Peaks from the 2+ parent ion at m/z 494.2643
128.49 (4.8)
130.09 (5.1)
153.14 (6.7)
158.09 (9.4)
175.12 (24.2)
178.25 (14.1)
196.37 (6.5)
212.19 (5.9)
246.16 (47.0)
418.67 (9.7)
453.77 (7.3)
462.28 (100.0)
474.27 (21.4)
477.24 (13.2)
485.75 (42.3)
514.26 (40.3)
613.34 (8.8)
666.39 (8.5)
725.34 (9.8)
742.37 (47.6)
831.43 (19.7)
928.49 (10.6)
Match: RIEDVEAR
Assignment confidence: near certain, 99%
Molecular formula: C40H70N14O15
Mass error: -0.5 ppm
Share of listed intensity explained: 58%
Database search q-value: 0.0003
Measured neutral mass: 986.514 Da
Residues whose order the peaks leave open: I2-D4
Annotated peaks:
158.09 y1-NH3
175.12 y1
246.16 y2
474.27 y4
485.75 precursor-NH3^2+
514.26 b4
613.34 b5
725.34 b6-NH3
742.37 b6
831.43 y7

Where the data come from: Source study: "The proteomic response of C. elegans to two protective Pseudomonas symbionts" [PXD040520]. Species sampled: Caenorhabditis elegans. Recorded for this sample: material: whole body; genotype: wild type; treatment: Escherichia coli OP50 (control); time: 12 h post L4 (young adult); medium: peptone-free medium plates. The digesting enzyme was trypsin. Recorded with HCD fragmentation (instrument: Orbitrap Fusion Lumos).